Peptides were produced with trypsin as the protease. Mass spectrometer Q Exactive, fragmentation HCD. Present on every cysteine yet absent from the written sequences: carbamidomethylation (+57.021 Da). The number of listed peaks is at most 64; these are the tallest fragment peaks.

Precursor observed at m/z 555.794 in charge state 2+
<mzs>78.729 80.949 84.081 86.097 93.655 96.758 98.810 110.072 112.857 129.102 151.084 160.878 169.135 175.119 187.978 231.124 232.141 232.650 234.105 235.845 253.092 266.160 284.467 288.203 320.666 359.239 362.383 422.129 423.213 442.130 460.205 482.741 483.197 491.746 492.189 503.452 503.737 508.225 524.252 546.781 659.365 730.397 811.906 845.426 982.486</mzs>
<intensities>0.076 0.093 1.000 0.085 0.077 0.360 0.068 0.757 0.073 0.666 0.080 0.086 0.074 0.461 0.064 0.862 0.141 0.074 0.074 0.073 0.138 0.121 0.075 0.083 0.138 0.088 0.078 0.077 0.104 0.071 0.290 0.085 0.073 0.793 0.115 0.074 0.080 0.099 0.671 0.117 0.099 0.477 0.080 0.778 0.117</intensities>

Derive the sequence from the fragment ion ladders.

The neutral mass calculated from the precursor m/z 555.794 and charge 2+ is 1109.573 Da.

y ladder (C-terminus first), start = water + proton (19.018):
y1 175.119: +156.101 = R
y2 288.203: +113.084 = L/I
y3 359.239: +71.036 = A
y5 659.365: +300.126 = a gap that may be H + Y, or N + W (this step gives no order)
y6 730.397: +71.032 = A
y7 845.426: +115.029 = D
y8 982.486: +137.060 = H
What is left from the last y ion to MH+: 128.09 = K

Sequence with mass gaps: KHDA(300.126 Da)ALR. L = Leu or Ile.

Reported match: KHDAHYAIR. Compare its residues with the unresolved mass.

Gap 300.126 -> HY (300.122)
Calculated mass 1109.573 Da; observed 1109.573 Da.

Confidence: confident
Assigned peaks: [(84.081, "K-NH3 immonium"), (86.097, "L/I immonium"), (110.072, "H immonium"), (175.119, "y1"), (253.092, "internal-HD"), (266.160, "b2"), (288.203, "y2"), (359.239, "y3"), (423.213, "y7 2+"), (482.741, "y8-H2O 2+"), (491.746, "y8 2+"), (546.781, "parent-H2O 2+"), (659.365, "y5"), (730.397, "y6"), (845.426, "y7"), (982.486, "y8")]